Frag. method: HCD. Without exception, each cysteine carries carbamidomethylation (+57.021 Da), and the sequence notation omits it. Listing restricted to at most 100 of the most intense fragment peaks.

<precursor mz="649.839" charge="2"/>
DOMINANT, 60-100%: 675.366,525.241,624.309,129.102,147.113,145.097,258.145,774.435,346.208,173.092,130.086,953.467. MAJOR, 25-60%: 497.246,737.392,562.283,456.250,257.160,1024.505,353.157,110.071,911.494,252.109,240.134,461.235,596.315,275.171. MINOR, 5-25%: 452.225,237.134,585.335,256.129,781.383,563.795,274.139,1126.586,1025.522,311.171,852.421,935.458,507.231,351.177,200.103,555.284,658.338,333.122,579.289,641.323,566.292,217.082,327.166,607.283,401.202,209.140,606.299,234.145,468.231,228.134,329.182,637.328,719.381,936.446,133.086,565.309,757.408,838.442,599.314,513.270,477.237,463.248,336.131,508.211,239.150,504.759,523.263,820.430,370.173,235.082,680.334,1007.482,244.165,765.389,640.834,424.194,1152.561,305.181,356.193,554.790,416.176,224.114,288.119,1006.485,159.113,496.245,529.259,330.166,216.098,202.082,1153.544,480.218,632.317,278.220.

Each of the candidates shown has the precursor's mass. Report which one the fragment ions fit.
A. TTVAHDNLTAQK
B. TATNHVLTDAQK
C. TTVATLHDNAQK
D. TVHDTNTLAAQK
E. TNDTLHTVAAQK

Candidate B.

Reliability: confident
Matched peaks: 110.071: immonium H, 129.102: y1-H2O, 130.086: y1-NH3, 145.097: a2, 147.113: y1, 173.092: b2, 200.103: AQ internal, 209.140: HV-CO internal, 216.098: TN internal, 217.082: TD internal, 224.114: NH-CO internal, 237.134: HV internal, 252.109: NH internal, 256.129: b3-H2O, 257.160: y2-H2O, 258.145: y2-NH3, 274.139: b3, 275.171: y2, 288.119: TDA internal, 329.182: y3-NH3, 330.166: LTD internal, 346.208: y3, 351.177: NHV internal, 353.157: TNH internal, 370.173: b4-H2O, 401.202: LTDA internal, 416.176: TDAQ internal, 424.194: ATNH internal, 452.225: TNHV internal, 456.250: y8 2+, 461.235: y4, 468.231: b9-H2O 2+, 477.237: b9 2+, 497.246: a5, 504.759: y9-NH3 2+, 507.231: b5-H2O, 508.211: b5-NH3, 513.270: y9 2+, 525.241: b5, 554.790: y10-H2O 2+, 555.284: y10-NH3 2+, 562.283: y5, 563.795: y10 2+, 596.315: a6, 599.314: y11 2+, 606.299: b6-H2O, 607.283: b6-NH3, 624.309: b6, 640.834: p-H2O 2+, 641.323: p-NH3 2+, 658.338: y6-NH3, 675.366: y6, 719.381: b7-H2O, 737.392: b7, 757.408: y7-NH3, 774.435: y7, 820.430: b8-H2O, 838.442: b8, 911.494: y8, 935.458: b9-H2O, 936.446: b9-NH3, 953.467: b9, 1006.485: b10-H2O, 1007.482: b10-NH3, 1024.505: b10, 1126.586: y10, 1152.561: b11